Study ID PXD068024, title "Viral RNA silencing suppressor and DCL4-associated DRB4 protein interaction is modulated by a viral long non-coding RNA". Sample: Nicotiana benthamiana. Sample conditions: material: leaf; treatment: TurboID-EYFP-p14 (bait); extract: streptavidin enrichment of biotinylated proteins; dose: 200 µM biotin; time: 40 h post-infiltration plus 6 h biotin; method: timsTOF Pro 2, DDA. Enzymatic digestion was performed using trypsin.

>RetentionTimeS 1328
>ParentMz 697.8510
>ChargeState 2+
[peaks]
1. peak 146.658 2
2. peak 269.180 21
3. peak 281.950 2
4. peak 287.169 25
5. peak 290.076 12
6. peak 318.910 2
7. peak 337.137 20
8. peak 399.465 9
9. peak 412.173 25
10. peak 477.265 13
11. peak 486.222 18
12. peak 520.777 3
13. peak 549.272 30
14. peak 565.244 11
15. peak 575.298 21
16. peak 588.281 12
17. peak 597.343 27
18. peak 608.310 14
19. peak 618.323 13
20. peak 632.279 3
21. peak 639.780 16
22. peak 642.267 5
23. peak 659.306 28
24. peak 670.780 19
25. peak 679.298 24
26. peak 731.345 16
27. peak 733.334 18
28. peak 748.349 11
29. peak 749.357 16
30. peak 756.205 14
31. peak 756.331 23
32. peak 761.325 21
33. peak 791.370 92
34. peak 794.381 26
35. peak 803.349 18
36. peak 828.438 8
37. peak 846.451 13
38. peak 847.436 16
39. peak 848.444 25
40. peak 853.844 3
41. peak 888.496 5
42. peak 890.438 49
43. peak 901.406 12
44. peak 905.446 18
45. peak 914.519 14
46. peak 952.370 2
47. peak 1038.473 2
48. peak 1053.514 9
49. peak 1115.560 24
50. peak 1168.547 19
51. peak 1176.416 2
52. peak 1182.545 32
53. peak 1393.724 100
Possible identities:
1. VLEYVNQLC(+57.02)EK: 50%
2. VIEYVNQLC(+57.02)EK: 50%
I/L variants: identical fragment masses.
Assigned peaks (best match):
791.37	y6
890.44	y7
1182.55	y9
549.27	y4
659.31	y5-H2O
846.45	b7
1053.51	y8
828.44	b7-H2O